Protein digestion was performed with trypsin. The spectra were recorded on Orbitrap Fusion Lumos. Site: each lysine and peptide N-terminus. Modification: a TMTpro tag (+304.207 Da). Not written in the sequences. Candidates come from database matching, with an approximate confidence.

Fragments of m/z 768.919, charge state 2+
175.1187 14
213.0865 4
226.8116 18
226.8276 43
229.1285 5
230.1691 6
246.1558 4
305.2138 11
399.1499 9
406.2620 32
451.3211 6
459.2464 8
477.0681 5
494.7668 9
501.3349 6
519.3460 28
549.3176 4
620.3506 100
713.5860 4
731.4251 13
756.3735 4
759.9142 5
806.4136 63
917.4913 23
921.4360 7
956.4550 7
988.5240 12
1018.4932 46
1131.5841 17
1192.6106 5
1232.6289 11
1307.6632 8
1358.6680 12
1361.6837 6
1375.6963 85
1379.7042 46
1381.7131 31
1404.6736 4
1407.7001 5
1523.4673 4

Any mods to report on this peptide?
Negative.

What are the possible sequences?
- TLPDADAFGVAR [99%]

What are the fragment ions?
y6 620.3506
y8 806.4136
y10 1018.4932
b1 406.2620
b2 519.3460
b6 917.4913
y11 1131.5841
y1 175.1187
b4 731.4251
b7 988.5240
tag ion 305.2138
internal PDAD 399.1499
y9 921.4360
b2-18 501.3349
b9 1192.6106
y2-17 229.1285
parent-18^2+ 759.9142
y5 549.3176
y2 246.1558
internal PD 213.0865

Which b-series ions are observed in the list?
b1, b2, b4, b6, b7 and b9.

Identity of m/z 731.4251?
The peak at m/z 731.4251 is the ion b4, which here means the first 4 residues (TLPD), charge 1+.